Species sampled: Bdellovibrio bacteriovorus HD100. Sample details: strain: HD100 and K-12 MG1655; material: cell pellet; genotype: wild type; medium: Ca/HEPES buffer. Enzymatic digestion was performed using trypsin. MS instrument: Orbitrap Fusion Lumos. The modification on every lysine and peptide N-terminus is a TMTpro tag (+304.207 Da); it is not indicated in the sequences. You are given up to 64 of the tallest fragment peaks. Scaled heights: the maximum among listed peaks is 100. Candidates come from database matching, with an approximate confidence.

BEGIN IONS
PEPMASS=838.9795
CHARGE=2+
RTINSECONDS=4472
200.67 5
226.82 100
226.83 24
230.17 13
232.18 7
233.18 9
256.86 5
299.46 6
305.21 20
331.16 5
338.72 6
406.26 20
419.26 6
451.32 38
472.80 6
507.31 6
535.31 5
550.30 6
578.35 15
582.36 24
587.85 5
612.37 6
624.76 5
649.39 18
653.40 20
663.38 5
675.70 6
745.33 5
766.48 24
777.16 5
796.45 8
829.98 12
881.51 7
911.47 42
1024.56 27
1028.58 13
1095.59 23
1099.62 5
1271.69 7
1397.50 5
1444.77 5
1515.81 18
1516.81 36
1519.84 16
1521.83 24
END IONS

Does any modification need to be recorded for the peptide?
No modification to report.

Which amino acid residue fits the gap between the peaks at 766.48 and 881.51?
Delta = 115.03; match: aspartate (D) (residue mass 115.03).

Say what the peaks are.
- y(1) +K, 451.32
- y(2) +M, 582.36
- y(3) +A, 653.40
- y(4) +L, 766.48
- y(5) +D, 881.51
- y(6) +F, 1028.58
- y(7) +A, 1099.62
- y(9) +TA, 1271.69
- b(1) +T, 406.26
- b(2) +T, 507.31
- b(3) +A, 578.35
- b(4) +A, 649.39
- b(5) +F, 796.45
- b(6) +D, 911.47
- b(7) +L, 1024.56
- b(8) +A, 1095.59
- p-H2O^2, 829.98
- intact tag, 305.21

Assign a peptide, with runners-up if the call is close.
TTAAFDLAMK
Confidence: 0.99